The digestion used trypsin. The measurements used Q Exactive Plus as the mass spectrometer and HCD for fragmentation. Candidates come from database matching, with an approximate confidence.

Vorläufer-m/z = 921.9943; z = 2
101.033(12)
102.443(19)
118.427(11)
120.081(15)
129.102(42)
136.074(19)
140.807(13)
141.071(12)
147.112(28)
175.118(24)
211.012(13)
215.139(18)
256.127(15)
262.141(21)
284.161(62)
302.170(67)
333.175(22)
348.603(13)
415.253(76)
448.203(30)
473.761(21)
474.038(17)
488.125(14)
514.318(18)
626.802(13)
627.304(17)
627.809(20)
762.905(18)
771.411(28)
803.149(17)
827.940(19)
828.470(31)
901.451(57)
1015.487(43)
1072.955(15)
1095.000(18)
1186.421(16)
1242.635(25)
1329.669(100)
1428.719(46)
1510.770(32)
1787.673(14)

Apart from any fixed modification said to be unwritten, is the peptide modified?
Negative.

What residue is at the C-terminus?
Lysine (K)

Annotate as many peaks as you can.
  147.112 y_1
  262.141 y_2
  333.175 y_3
  448.203 y_4
  901.451 y_8
  1015.487 y_9
  1242.635 y_11
  1329.669 y_12
  1428.719 y_13
  771.411 y_14^2
  827.940 y_15^2
  302.170 b_3
  415.253 b_4
  514.318 b_5
  828.470 b_8
  129.102 y_1-H2O
  762.905 y_14-NH3^2
  284.161 b_3-H2O
  215.139 int. TL

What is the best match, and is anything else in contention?
1. STLLVSNLNPEKVDADK	almost certain, 99%

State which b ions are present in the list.
b3, b4, b5 and b8.

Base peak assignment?
m/z 1329.669 is y_12: the last 12 residues (SNLNPEKVDADK), charge 1+.